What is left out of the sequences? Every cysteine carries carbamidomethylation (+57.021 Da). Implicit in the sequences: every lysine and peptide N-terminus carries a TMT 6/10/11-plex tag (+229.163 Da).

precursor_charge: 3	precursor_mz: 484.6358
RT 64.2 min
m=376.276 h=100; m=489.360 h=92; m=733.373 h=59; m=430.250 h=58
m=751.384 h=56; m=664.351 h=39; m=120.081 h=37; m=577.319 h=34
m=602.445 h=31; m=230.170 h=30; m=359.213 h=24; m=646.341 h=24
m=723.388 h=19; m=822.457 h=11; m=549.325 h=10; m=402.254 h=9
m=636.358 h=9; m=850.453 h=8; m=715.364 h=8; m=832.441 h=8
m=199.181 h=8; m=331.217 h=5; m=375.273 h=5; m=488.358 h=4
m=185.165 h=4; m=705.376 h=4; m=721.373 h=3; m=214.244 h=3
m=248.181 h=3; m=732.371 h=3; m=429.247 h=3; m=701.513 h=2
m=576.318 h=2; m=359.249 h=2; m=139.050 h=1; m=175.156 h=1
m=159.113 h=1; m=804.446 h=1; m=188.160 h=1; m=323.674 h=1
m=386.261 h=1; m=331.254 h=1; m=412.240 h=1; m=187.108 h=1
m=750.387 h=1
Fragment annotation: [(376.28, "y1"), (489.36, "y2"), (733.37, "b5-H2O"), (430.25, "b2"), (751.38, "b5"), (664.35, "b4"), (120.08, "Imm-F"), (577.32, "b3"), (602.45, "y3"), (230.17, "cleaved tag"), (359.21, "b1"), (646.34, "b4-H2O"), (723.39, "a5"), (822.46, "a6"), (549.33, "a3"), (402.25, "a2"), (636.36, "a4"), (850.45, "b6"), (832.44, "b6-H2O"), (331.22, "a1"), (701.51, "y4"), (359.25, "y1-NH3"), (159.11, "internal-SV-CO"), (386.26, "y5-NH3++"), (412.24, "b2-H2O"), (187.11, "internal-SV")]
Candidate peptides:
1. EAFSSVIIK, probability 99%
Mods: only the fixed ones | Elemental formula: C62[13C]8H116N12[15N]2O18 | Theoretical neutral mass: 1450.8801 Da | Explained intensity: 92% | Bond coverage: 8 of 8 | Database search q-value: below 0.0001 | From protein: Titin (Ttn, A2ASS6) | Location: 30420-30428 | Precursor neutral mass: 1450.886 Da | Stretches of unproven order: none

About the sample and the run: The biological material was derived from Mus musculus. Conditions of this sample: material: skeletal muscle. The sample was digested using trypsin. Acquisition was done on Q Exactive HF.